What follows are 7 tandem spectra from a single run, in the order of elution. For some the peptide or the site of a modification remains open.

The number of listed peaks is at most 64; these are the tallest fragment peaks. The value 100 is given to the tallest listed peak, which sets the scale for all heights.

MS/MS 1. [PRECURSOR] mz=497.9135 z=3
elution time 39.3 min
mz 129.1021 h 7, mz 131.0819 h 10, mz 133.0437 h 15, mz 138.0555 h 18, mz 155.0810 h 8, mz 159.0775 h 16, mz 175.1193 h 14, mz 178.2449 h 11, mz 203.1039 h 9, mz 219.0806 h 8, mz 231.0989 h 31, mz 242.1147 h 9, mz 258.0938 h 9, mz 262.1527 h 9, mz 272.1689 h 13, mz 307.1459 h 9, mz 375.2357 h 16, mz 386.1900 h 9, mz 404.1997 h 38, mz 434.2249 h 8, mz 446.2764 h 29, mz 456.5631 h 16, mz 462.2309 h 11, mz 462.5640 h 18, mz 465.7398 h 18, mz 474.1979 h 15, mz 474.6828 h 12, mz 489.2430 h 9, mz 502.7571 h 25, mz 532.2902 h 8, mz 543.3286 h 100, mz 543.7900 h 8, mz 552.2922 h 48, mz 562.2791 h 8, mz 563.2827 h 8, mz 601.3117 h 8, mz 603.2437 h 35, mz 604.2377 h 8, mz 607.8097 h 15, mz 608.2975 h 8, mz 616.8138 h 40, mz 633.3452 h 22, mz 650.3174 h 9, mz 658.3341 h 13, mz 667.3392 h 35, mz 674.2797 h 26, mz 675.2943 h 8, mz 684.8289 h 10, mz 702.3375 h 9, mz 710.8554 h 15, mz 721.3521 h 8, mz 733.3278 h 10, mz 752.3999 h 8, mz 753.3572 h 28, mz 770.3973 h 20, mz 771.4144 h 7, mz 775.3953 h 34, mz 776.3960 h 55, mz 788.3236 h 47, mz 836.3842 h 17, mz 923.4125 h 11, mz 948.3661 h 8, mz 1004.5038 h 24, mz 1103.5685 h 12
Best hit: ASTEVSFHTKPC(cam)K (near certain)
Share of listed intensity explained: 36%
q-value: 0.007
Measured neutral mass: 1490.719 Da
Assigned peaks: 552.2922 = y9++, 616.8138 = y10++, 404.1997 = y3, 667.3392 = y11++, 502.7571 = y8++, 1004.5038 = y8, 633.3452 = y5, 770.3973 = y6, 159.0775 = b2, 133.0437 = immonium C(cam), 710.8554 = y12++, 607.8097 = y10-H2O++, 658.3341 = y11-H2O++, 1103.5685 = y9, 131.0819 = a2, 307.1459 = y2, 386.1900 = y3-H2O, 702.3375 = y12-NH3++, 242.1147 = b3-H2O, 752.3999 = y6-H2O, 608.2975 = y10-NH3++, 532.2902 = y4, 129.1021 = y1-H2O

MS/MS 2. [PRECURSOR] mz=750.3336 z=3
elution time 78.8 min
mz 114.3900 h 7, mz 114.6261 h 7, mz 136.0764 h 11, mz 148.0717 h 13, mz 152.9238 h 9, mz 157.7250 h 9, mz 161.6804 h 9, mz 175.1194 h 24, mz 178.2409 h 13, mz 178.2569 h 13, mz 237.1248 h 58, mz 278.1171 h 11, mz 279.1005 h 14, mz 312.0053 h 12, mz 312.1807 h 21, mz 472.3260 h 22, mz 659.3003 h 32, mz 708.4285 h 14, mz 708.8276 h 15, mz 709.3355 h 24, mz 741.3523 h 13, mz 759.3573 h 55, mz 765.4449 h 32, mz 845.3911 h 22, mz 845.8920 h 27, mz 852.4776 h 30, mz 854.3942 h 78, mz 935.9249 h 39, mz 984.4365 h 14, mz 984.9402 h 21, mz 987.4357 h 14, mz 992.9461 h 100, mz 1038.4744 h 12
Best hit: TYNYW(kyn)TVSSRPENNENDR (toss-up)
Measured neutral mass: 2247.979 Da
Assigned peaks: 992.9461 = y16++, 854.3942 = y14++, 237.1248 = a2, 759.3573 = y13++, 935.9249 = y15++, 659.3003 = y11++, 845.8920 = y14-NH3++, 175.1194 = y1, 709.3355 = y12++ 13C, 845.3911 = y14-H2O++, 984.9402 = y16-NH3++ 13C, 708.8276 = y12++, 984.4365 = y16-NH3++, 987.4357 = y8, 136.0764 = immonium Y, 278.1171 = int. YN

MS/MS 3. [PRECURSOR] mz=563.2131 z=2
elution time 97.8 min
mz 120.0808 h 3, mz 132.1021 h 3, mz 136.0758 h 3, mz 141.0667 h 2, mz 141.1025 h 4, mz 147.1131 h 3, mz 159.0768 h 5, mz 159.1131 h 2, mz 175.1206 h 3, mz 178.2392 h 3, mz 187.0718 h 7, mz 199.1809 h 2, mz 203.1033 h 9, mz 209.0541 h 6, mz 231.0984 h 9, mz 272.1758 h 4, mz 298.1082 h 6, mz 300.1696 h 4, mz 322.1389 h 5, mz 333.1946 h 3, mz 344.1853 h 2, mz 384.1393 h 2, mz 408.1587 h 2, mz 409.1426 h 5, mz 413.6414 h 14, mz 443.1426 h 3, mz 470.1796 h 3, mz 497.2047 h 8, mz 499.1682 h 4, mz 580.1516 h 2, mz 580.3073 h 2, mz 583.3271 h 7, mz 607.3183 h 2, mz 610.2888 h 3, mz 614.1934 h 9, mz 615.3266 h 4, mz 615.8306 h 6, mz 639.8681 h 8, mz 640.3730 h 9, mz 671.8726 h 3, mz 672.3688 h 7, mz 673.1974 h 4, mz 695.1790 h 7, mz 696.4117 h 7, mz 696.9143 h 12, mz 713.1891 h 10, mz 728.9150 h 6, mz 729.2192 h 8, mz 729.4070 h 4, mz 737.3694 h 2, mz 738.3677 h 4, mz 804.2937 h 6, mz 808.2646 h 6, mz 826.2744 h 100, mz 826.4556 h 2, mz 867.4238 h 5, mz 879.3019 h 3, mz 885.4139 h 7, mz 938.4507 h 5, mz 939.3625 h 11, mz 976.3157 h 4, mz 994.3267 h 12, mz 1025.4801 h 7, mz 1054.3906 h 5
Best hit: ADLPDDDDDL + a sodium ion in place of a proton (+21.982 Da) (site open) (very likely)
Measured neutral mass: 1124.412 Da
Assigned peaks: 826.2744 = y7, 994.3267 = b9, 939.3625 = y8, 614.1934 = y5, 729.2192 = y6, 187.0718 = b2, 695.1790 = int. PDDDD(na)D, 808.2646 = y7-H2O, 159.0768 = a2, 1054.3906 = y9, 976.3157 = b9-H2O, 499.1682 = y4, 879.3019 = b8, 132.1021 = y1, 443.1426 = int. PDDD, 580.1516 = int. PDDDD(na), 384.1393 = y3

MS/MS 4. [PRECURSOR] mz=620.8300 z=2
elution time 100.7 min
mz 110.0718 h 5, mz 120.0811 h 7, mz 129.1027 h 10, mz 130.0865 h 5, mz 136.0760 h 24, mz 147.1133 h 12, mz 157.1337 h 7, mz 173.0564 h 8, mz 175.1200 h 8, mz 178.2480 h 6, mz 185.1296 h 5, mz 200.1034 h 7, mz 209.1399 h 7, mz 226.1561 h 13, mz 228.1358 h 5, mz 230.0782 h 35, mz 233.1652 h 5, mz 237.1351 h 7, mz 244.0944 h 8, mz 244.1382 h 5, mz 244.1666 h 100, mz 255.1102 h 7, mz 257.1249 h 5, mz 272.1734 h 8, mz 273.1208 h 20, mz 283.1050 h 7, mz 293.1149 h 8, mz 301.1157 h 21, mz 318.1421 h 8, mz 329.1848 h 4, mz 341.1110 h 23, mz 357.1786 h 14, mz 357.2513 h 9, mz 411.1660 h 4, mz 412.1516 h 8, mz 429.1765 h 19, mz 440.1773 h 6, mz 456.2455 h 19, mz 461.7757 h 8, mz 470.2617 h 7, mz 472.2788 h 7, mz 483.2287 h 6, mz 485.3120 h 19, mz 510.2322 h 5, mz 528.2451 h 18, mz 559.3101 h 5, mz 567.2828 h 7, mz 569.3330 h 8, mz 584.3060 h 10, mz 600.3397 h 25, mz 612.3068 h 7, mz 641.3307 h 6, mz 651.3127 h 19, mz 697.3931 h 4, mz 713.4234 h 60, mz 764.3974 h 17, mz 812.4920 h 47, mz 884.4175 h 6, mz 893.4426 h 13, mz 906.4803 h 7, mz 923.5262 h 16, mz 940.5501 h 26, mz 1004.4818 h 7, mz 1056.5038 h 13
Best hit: N(deam)GGAQVIDGAIPK (near certain)
Share of listed intensity explained: 68%
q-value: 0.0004
Measured neutral mass: 1239.645 Da
Assigned peaks: 244.1666 = y2, 713.4234 = y7, 812.4920 = y8, 230.0782 = b3, 940.5501 = y9, 600.3397 = y6, 301.1157 = b4, 273.1208 = a4, 456.2455 = int. QVID, 429.1765 = b5, 485.3120 = y5, 528.2451 = b6, 923.5262 = y9-NH3, 357.1786 = int. IDGA, 226.1561 = y2-H2O, 147.1133 = y1, 129.1027 = y1-H2O, 357.2513 = y3, 461.7757 = y9-H2O++, 412.1516 = b5-NH3, 244.0944 = int. DGA, 173.0564 = b2, 200.1034 = int. AQ, 283.1050 = b4-H2O, 157.1337 = int. AI-CO, 641.3307 = b7, 884.4175 = b10, 257.1249 = int. GAQ, 228.1358 = int. QV, 130.0865 = y1-NH3, 185.1296 = int. AI, 510.2322 = b6-H2O, 411.1660 = b5-H2O

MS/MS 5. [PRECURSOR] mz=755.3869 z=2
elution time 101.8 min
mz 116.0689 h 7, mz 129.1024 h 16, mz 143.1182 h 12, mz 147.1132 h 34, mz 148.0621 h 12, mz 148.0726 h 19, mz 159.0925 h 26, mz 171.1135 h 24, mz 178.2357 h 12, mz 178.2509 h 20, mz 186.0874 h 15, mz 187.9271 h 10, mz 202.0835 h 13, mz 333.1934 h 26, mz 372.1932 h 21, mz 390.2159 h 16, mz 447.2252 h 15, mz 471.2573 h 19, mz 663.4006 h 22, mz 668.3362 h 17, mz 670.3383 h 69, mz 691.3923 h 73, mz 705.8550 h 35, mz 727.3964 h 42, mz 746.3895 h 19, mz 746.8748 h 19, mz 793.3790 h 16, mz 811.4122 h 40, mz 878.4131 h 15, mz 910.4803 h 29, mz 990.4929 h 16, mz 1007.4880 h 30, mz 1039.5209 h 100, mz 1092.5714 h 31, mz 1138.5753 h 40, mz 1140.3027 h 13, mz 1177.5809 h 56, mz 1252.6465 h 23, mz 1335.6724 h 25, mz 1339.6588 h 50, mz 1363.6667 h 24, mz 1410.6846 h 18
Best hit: unassigned
Measured neutral mass: 1508.759 Da

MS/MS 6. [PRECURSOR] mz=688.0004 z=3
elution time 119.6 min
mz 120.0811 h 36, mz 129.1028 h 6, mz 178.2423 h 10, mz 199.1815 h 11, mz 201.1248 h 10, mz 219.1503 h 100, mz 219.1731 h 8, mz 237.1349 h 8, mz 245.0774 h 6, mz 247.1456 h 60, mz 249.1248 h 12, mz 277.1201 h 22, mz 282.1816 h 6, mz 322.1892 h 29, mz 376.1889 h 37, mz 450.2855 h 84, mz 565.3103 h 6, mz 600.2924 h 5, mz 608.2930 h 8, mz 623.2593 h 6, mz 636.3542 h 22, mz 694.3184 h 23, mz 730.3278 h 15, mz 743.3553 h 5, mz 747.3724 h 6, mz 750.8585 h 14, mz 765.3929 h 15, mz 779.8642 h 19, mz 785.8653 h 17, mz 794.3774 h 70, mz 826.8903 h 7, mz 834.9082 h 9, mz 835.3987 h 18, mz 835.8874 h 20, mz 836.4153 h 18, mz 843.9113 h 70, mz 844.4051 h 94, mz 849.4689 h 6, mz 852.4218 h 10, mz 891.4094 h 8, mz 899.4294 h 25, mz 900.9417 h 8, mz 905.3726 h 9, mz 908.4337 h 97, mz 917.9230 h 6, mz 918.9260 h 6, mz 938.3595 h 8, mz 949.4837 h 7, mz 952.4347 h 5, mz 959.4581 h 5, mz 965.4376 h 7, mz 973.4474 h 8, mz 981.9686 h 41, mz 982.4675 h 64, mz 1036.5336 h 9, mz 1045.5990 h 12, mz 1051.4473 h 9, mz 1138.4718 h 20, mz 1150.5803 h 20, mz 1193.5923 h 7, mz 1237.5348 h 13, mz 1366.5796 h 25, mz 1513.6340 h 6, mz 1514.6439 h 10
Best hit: VFEVSLGDLNNSEADFRK, carrying a sodium ion in place of a proton (+21.982 Da) at an undetermined site (very likely)
Measured neutral mass: 2060.979 Da
Assigned peaks: 219.1503 = a2, 908.4337 = y16++, 450.2855 = y3, 794.3774 = y14++, 843.9113 = y15++, 982.4675 = y17++ 13C, 247.1456 = b2, 981.9686 = y17++, 376.1889 = b3, 120.0811 = immonium F, 899.4294 = y16-H2O++, 694.3184 = y12++, 636.3542 = y5, 277.1201 = int. FE, 835.3987 = y7-NH3, 785.8653 = y14-NH3++, 765.3929 = y6, 750.8585 = y13++, 249.1248 = int. FE-CO, 852.4218 = y7, 201.1248 = int. SL, 834.9082 = y15-H2O++, 973.4474 = y17-NH3++, 1193.5923 = y10, 129.1028 = y1-H2O, 565.3103 = y4

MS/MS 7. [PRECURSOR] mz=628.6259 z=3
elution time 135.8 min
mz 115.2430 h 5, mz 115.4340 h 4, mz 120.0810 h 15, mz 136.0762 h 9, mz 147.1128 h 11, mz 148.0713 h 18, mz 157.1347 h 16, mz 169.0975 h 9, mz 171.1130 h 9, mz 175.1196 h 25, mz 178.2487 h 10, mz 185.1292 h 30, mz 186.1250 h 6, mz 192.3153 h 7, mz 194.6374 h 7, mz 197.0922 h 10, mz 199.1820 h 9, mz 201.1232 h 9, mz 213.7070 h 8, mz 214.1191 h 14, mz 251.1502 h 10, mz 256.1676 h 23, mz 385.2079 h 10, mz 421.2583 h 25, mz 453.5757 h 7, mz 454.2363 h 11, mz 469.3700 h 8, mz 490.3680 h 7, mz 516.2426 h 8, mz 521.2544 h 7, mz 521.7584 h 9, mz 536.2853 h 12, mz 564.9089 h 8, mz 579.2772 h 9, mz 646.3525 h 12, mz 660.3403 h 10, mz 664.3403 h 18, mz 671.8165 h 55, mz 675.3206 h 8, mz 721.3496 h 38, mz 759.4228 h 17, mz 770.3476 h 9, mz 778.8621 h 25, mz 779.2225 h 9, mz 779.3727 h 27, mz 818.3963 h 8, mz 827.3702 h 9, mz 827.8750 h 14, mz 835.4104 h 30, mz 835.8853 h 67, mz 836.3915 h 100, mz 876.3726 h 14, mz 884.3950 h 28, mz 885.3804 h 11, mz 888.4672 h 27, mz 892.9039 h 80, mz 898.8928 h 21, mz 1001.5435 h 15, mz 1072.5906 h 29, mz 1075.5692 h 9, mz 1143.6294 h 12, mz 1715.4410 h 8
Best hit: VNNDVWDALGNQDFVR and a sodium ion in place of a proton (+21.982 Da), position not fixed by the fragments (very likely)
Measured neutral mass: 1882.856 Da
Assigned peaks: 836.3915 = y14++ 13C, 892.9039 = y15++, 835.8853 = y14++, 671.8165 = y11++, 721.3496 = y12++, 185.1292 = int. AL, 835.4104 = y7, 884.3950 = y15-NH3++, 421.2583 = y3, 175.1196 = y1, 778.8621 = y13++, 664.3403 = y5, 157.1347 = int. AL-CO, 120.0810 = immonium F, 827.8750 = y14-NH3++ 13C, 214.1191 = b2, 536.2853 = y4, 197.0922 = b2-NH3, 827.3702 = y14-NH3++, 171.1130 = int. LG, 770.3476 = y13-NH3++, 186.1250 = a2

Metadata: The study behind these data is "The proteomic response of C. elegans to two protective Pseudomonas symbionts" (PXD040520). In terms of species, the sample is from Caenorhabditis elegans. Sample details: material: whole body; genotype: wild type; treatment: Pseudomonas lurida MYb11; time: 12 h post L4 (young adult); medium: peptone-free medium plates. The peptides result from digestion with trypsin. The mass spectrometer used was Orbitrap Fusion Lumos, with HCD as the fragmentation method.